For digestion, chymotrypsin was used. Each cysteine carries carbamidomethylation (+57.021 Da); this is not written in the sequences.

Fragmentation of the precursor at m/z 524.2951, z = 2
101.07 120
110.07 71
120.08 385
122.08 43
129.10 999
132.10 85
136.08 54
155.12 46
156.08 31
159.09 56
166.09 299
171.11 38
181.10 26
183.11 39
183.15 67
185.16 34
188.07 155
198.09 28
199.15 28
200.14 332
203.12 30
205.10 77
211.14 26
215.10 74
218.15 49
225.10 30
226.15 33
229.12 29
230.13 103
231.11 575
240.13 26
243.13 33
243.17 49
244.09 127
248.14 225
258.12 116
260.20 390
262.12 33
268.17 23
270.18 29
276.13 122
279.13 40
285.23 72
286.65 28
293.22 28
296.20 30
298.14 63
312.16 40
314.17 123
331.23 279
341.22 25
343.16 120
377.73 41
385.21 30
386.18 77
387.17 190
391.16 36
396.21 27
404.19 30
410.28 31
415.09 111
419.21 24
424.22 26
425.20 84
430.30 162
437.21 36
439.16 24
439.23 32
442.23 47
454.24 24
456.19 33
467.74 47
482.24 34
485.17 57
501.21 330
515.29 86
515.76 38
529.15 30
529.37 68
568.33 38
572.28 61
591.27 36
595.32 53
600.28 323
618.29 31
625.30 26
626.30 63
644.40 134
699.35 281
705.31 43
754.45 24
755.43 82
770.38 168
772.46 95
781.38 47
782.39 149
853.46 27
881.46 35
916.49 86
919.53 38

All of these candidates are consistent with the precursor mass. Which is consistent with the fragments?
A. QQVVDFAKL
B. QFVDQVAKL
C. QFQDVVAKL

C
b and y ion matches: 5 for A, 9 for B and 12 for C.

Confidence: secure, 99%
Ions assigned:
m/z 101.07: a1
m/z 120.08: immonium F
m/z 132.10: y1
m/z 171.11: VA internal
m/z 199.15: VV internal
m/z 200.14: AK internal
m/z 215.10: DV internal
m/z 243.17: y2-NH3
m/z 244.09: QD internal
m/z 248.14: a2
m/z 258.12: b2-H2O
m/z 260.20: y2
m/z 270.18: VVA internal
m/z 276.13: b2
m/z 314.17: DVV internal
m/z 331.23: y3
m/z 343.16: QDV internal
m/z 377.73: y7-H2O²⁺
m/z 385.21: DVVA internal
m/z 386.18: b3-H2O
m/z 387.17: b3-NH3
m/z 391.16: FQD internal
m/z 404.19: b3
m/z 430.30: y4
m/z 442.23: QDVV internal
m/z 501.21: b4-H2O
m/z 515.29: prec-H2O²⁺
m/z 529.37: y5
m/z 600.28: b5-H2O
m/z 618.29: b5
m/z 644.40: y6
m/z 699.35: b6-H2O
m/z 754.45: y7-H2O
m/z 755.43: y7-NH3
m/z 770.38: b7-H2O
m/z 772.46: y7
m/z 916.49: b8
m/z 919.53: y8